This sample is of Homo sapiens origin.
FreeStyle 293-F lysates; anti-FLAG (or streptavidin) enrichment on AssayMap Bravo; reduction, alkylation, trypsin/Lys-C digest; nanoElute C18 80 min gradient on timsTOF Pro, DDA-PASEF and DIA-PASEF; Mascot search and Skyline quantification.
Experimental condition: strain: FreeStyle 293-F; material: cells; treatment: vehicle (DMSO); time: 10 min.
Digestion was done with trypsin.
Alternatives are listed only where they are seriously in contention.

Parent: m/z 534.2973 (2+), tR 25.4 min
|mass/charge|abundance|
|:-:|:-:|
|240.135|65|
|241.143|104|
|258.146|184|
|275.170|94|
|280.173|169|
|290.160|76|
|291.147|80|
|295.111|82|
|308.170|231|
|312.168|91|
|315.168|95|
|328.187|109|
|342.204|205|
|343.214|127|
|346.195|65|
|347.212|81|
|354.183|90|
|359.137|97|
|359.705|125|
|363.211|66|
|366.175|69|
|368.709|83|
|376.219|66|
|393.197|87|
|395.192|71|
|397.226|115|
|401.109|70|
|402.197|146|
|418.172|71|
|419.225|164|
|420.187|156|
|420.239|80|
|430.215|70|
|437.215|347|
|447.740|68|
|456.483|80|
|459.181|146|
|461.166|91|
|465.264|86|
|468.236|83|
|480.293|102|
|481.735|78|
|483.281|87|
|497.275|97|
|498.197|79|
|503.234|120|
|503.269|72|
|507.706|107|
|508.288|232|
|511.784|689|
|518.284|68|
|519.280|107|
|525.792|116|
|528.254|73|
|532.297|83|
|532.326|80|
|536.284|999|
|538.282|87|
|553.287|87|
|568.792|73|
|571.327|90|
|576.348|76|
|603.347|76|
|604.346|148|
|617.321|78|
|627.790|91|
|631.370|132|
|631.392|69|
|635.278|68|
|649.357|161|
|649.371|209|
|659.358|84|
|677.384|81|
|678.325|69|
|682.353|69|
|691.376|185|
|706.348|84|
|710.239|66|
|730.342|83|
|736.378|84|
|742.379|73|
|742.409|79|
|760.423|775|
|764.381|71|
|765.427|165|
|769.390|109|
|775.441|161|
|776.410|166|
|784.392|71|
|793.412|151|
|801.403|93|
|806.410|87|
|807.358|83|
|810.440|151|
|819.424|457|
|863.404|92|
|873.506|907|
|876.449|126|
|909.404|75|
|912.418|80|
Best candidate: [+57.0215]-HLEVISGQK [favoured] / H[+57.0215]LEVISGQK [outside chance]
Positional isomers that this scan does not fully resolve.
Species: Homo sapiens
Precursor neutral mass: 1066.580 Da
Explained peaks, assuming the first: 275.17 -> y2+; 419.23 -> y4+; 631.37 -> y6+; 760.42 -> y7+; 873.51 -> y8+; 308.17 -> b2+; 437.22 -> b3+; 536.28 -> b4+; 649.37 -> b5+; 368.71 -> b6++; 793.41 -> b7+; 258.15 -> y2-NH3+; 315.17 -> y3-NH3+; 402.20 -> y4-NH3+; 742.41 -> y7-H2O+; 290.16 -> b2-H2O+; 280.17 -> a2+; 508.29 -> a4+; 765.43 -> a7+; 525.79 -> parent-NH3++; 342.20 -> LEV internal